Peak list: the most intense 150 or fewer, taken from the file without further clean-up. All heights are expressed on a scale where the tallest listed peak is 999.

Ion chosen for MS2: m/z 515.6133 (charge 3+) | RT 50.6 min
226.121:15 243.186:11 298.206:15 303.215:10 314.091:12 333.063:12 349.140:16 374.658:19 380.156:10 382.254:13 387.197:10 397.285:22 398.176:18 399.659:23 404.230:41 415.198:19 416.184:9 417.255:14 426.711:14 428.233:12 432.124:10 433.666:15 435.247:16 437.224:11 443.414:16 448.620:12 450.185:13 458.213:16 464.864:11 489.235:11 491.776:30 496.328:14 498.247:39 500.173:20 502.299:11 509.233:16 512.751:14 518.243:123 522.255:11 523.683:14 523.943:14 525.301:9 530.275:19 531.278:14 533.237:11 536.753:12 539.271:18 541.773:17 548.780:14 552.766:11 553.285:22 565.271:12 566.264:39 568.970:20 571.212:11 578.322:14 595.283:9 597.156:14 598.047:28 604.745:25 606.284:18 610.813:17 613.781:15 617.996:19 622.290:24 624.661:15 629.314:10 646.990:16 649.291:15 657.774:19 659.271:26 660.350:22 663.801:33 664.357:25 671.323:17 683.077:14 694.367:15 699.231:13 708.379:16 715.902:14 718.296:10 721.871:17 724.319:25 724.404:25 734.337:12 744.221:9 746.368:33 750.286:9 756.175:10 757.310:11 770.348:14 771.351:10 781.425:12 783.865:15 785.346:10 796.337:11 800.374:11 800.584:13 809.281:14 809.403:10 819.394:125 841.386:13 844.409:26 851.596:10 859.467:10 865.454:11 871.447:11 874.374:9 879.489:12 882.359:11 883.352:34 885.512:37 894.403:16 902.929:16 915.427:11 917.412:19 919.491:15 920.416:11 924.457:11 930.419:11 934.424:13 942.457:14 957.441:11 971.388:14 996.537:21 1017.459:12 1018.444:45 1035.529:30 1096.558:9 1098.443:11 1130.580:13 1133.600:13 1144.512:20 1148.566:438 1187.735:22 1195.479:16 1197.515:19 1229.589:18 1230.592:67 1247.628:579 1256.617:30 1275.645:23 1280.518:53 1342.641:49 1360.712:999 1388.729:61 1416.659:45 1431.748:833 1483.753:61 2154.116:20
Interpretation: IALVITDGRSDTQR, probability 0.99
Mods: none
Precursor mass error: -8.9 ppm
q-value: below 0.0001
Precursor neutral mass: 1543.818 Da
Order not shown by the fragments: G8-R9, S10-D11, T12-R14
Ion assignments:
1360.71 y12
1431.75 y13
1247.63 y11
1148.57 y10
819.39 y7
518.24 y9++
1230.59 y11-NH3
1018.44 y9-NH3
404.23 y3
566.26 y10-NH3++
397.29 b4
917.41 y8-NH3
606.28 y5
509.23 y9-H2O++
298.21 b3
934.42 y8
1017.46 y9-H2O
387.20 y3-NH3
416.18 int(DGRS)

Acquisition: Species sampled: Homo sapiens. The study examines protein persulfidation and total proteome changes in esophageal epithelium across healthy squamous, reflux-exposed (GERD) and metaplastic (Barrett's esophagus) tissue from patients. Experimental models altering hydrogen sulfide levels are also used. The sample: material: esophageal biopsy. The protease used was trypsin. Instrument: timsTOF Pro 2.